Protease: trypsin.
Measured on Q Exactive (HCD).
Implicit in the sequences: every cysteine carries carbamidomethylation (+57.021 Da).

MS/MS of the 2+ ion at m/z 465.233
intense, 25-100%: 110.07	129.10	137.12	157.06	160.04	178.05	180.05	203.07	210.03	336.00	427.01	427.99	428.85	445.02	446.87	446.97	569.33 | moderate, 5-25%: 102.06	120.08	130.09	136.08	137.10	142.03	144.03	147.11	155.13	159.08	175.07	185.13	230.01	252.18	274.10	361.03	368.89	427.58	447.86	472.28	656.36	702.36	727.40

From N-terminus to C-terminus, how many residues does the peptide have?
Its length is 9 residues.

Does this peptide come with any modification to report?
Yep: a heavy SILAC label on R9.

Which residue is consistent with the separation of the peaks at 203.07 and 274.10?
gap=71.03; residue=alanine (A); residue mass=71.04

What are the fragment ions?
* 175.07 = a2
* 185.13 = y1
* 203.07 = b2
* 274.10 = b3
* 472.28 = y4
* 569.33 = y5
* 656.36 = y6
* 727.40 = y7

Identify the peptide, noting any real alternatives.
SDASPSSIR(+10)
Reliability: confident